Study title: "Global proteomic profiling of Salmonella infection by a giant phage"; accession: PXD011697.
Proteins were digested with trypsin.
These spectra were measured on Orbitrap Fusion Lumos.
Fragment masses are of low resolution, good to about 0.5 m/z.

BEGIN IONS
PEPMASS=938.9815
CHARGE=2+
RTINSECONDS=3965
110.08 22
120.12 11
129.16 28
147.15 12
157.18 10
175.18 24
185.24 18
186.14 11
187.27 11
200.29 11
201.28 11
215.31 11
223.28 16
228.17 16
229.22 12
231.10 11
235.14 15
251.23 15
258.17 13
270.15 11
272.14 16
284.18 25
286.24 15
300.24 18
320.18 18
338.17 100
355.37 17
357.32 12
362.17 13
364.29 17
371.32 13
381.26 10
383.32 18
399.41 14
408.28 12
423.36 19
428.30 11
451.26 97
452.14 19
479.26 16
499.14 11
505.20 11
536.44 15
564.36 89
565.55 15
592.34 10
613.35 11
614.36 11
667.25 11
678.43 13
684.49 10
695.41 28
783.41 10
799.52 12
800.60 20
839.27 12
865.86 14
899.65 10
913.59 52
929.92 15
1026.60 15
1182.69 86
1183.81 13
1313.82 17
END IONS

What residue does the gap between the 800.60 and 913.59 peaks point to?
Gap 112.99: leucine or isoleucine (L/I), residue mass 113.08.

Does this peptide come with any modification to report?
Nope.

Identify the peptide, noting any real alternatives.
* AEHILMPGDIPVVQSDR | very high

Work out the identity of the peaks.
Imm-H at 110.08; y(1)-H2O at 157.18; y(1) at 175.18; b(2) at 201.28; y(2)-H2O at 272.14; b(3)-H2O at 320.18; b(3) at 338.17; a(4) at 423.36; b(4) at 451.26; b(4)+i at 452.14; y(4) at 505.20; a(5) at 536.44; b(5) at 564.36; b(5)+i at 565.55; b(6) at 695.41; y(7)-NH3 at 783.41; y(7) at 800.60; y(15)^2 at 839.27; y(8) at 913.59; precursor-H2O^2 at 929.92; y(11) at 1182.69; y(11)+i at 1183.81; y(12) at 1313.82

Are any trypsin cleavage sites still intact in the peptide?
None present.

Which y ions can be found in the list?
y1, y4, y7, y8, y11, y12 and y15.

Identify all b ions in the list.
b2, b3, b4, b5 and b6.